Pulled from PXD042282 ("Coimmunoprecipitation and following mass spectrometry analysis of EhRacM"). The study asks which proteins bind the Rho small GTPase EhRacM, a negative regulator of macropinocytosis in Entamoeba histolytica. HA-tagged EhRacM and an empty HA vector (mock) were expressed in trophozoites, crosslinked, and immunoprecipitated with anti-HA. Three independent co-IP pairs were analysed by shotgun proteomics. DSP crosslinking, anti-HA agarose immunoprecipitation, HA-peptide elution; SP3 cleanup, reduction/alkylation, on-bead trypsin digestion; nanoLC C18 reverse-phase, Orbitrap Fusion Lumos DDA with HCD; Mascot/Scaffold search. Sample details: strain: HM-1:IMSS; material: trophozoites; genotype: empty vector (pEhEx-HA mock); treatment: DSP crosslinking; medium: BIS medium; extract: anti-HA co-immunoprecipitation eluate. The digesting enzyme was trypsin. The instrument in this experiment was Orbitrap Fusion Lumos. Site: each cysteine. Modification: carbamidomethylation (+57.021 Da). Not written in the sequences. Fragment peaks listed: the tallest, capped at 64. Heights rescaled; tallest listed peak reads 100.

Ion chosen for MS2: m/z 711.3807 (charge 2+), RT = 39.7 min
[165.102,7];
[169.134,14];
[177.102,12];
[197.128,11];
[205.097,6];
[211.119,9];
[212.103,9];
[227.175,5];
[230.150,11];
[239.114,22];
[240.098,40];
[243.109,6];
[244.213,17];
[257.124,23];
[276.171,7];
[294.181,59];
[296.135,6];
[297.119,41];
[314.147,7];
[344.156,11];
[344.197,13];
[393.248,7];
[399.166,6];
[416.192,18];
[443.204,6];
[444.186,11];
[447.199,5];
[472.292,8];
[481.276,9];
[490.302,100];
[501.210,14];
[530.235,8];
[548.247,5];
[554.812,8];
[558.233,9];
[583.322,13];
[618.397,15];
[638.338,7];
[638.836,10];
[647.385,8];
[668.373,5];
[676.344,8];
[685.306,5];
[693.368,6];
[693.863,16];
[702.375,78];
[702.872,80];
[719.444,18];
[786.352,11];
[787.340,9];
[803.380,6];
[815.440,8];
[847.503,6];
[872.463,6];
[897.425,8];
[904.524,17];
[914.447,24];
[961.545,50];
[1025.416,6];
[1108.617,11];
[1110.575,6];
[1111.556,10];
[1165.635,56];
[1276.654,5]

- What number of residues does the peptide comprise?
  The peptide is 13 residues long.

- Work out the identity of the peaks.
  169.134,internal PV-CO
177.102,internal GF-CO
197.128,internal PV
205.097,internal GF
230.150,internal TK
239.114,b_2-H2O
240.098,b_2-NH3
243.109,internal GGQ
257.124,b_2
276.171,y_2-H2O
294.181,y_2
296.135,b_3-H2O
297.119,b_3-NH3
314.147,b_3
344.156,internal GGQT
344.197,internal PVF
393.248,y_3
443.204,b_4-H2O
444.186,b_4-NH3
472.292,y_4-H2O
481.276,y_9++
490.302,y_4
501.210,b_5-NH3
554.812,y_10++
558.233,b_6-NH3
583.322,y_11++
618.397,y_5
638.836,y_12-NH3++
685.306,b_7-H2O
702.375,precursor-H2O++
702.872,precursor-NH3++
719.444,y_6
786.352,b_8-H2O
787.340,b_8-NH3
847.503,y_7
904.524,y_8
914.447,b_9-H2O
961.545,y_9
1108.617,y_10
1110.575,b_11-H2O
1111.556,b_11-NH3
1165.635,y_11

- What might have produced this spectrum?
  QQGFGGQTKPVFK
Certainty: high, 99%